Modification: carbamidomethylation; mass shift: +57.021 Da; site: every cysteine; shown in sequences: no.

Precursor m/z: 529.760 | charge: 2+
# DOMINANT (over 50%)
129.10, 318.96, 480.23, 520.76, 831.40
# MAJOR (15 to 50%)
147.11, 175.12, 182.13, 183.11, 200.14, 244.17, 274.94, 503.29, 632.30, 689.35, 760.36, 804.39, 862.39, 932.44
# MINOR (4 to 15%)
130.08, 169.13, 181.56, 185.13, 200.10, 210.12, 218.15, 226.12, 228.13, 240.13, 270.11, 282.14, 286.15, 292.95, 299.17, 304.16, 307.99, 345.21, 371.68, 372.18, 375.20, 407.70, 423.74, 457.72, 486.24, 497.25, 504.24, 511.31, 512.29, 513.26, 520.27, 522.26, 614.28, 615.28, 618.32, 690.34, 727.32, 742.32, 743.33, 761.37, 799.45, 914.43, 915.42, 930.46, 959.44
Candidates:
- QVAQQEAER	0.90
Mods: none
Bonds covered: 8 of 8
Neutral mass: 1057.505 Da
Order not fixed by the main ion series: none
Interpreted peaks: 175.12 -> y1 | 200.14 -> a2 | 210.12 -> b2-H2O | 228.13 -> b2 | 282.14 -> b3-NH3 | 286.15 -> y2-H2O | 299.17 -> b3 | 304.16 -> y2 | 371.68 -> y6-H2O^2 | 375.20 -> y3 | 486.24 -> y4-H2O | 504.24 -> y4 | 520.76 -> parent-H2O^2 | 614.28 -> y5-H2O | 615.28 -> y5-NH3 | 632.30 -> y5 | 743.33 -> y6-NH3 | 760.36 -> y6 | 831.40 -> y7 | 930.46 -> y8

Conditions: Species sampled: Homo sapiens. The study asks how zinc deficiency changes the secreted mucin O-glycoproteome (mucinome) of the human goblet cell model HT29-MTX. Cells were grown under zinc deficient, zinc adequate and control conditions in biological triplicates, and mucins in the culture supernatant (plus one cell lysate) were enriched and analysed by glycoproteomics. Digestion protease: trypsin. Spectra were acquired by HCD fragmentation; the instrument was Orbitrap Eclipse.